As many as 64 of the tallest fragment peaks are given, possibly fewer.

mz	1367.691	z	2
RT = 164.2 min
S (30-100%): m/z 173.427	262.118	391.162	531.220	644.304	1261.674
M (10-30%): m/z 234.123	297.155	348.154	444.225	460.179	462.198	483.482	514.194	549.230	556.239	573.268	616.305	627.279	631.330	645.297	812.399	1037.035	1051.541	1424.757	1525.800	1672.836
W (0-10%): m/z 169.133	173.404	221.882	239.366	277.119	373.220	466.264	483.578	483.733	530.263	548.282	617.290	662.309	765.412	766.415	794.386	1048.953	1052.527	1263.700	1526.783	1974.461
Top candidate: NFEASIPVGFFTYPISQAADITAFK
Estimated probability: 0.99
Calculated monoisotopic mass: 2733.3690 Da | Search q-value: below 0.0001
Ions assigned:
y4 466.26
y7 765.41
y10 1051.54
y12 1261.67
y14 1525.80
y15 1672.84
y19++ 1037.04
b2 262.12
b3 391.16
b4 462.20
b5 549.23
b6 662.31
b5-H2O 531.22
b6-H2O 644.30
a2 234.12
internal-FE 277.12
internal-FEA 348.15
internal-PVGFF 548.28

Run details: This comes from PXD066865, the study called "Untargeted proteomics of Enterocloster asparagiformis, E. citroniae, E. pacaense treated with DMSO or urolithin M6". Recorded for this sample: material: cell lysate; treatment: vehicle (DMSO); time: 4 h. Digestion protease: trypsin. Acquisition instrument: Orbitrap Fusion.